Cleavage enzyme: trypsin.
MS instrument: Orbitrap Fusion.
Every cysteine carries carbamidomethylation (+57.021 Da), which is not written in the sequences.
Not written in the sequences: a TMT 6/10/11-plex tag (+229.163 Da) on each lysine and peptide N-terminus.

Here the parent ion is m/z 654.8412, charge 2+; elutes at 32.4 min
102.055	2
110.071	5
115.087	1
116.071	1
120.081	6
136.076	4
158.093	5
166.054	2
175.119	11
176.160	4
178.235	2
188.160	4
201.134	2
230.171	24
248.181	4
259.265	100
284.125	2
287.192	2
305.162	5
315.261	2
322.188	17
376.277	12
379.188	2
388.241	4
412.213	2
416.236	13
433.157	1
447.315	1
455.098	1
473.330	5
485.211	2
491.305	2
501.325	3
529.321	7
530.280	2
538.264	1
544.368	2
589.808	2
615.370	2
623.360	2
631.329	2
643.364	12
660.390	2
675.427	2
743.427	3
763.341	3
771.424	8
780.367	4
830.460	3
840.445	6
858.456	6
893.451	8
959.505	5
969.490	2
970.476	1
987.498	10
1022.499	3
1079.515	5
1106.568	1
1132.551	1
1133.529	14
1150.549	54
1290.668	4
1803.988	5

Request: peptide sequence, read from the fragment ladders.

The neutral mass of the precursor (m/z 654.8412, 2+) is 1307.668 Da.

y-ion ladder, read starting at the C-terminus, from H2O plus a proton (19.018):
y1 175.119: +156.101 = R
y2 322.188: +147.069 = F
y4 538.264: +216.076 = tentatively D + T, or E + S, order unknown
y6 780.367: +242.103 = tentatively N + Q, order unknown
y7 893.451: +113.084 = L/I
y8 1022.499: +129.048 = E
End of the y ladder to MH+: 286.18 = G with the terminal +229.16

The b ladder begins at 1.007 (a proton) and is read from the N-terminus:
b1 287.192: +286.185 = G with the terminal +229.16
b2 416.236: +129.044 = E
b3 529.321: +113.085 = L/I
b4 643.364: +114.043 = N
b5 771.424: +128.060 = Q
b6 858.456: +87.032 = S
b7 987.498: +129.042 = E
Last b ion to whole peptide (MH+, less water): 303.17 = tentatively F + R, order unknown

The matched sequence, GEINQSEFR, has a theoretical mass of 1307.667 Da. Caveat: nothing in these steps tells L from I.

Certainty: very strong
Matched peaks: imm E 102.055, imm F 120.081, y1-NH3+ 158.093, y1+ 175.119, whole tag 230.171, b1+ 287.192, y2-NH3+ 305.162, y2+ 322.188, a2+ 388.241, b2+ 416.236, a3+ 501.325, b3+ 529.321, y4+ 538.264, a4+ 615.370, b4+ 643.364, a5+ 743.427, y6-NH3+ 763.341, b5+ 771.424, y6+ 780.367, a6+ 830.460, b6-H2O+ 840.445, b6+ 858.456, y7+ 893.451, a7+ 959.505, b7-H2O+ 969.490, b7-NH3+ 970.476, b7+ 987.498, y8+ 1022.499